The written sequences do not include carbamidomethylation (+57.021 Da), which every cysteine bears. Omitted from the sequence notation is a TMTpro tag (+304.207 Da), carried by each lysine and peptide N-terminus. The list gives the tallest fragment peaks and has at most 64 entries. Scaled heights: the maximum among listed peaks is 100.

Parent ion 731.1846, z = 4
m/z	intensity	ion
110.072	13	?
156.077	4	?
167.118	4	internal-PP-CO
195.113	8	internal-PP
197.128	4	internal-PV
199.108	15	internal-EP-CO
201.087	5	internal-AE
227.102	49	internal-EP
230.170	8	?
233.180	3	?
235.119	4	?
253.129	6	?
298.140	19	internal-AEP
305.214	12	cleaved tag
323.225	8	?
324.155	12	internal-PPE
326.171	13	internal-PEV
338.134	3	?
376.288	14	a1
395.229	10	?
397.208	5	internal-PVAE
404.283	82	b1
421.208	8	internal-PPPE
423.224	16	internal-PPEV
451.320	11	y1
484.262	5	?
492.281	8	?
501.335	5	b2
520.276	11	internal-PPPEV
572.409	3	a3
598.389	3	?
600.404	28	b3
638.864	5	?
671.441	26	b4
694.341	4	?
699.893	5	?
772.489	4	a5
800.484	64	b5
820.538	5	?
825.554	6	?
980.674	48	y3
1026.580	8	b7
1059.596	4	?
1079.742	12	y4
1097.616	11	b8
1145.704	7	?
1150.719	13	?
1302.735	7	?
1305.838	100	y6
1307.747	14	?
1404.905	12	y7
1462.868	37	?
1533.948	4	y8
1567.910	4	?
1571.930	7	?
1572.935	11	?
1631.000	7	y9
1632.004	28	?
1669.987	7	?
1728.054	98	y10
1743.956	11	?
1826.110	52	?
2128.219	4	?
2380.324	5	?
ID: VPVAEPEAPPPEVPEVPKK 0.99
Modifications: only the fixed ones | Theoretical neutral mass: 2920.7095 Da | Share of listed intensity explained: 70% | Bonds covered: 15 of 18

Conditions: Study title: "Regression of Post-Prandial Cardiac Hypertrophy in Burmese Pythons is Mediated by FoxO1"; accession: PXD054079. The sample was obtained from Python bivittatus. Conditions of this sample: material: heart ventricle tissue; mixed: pooled feeding timepoints (TMT multiplex). Digestion enzyme: trypsin. Analysis was carried out on Q Exactive HF-X. Where isotope peaks gave a fragment's charge, it was converted to its singly charged m/z.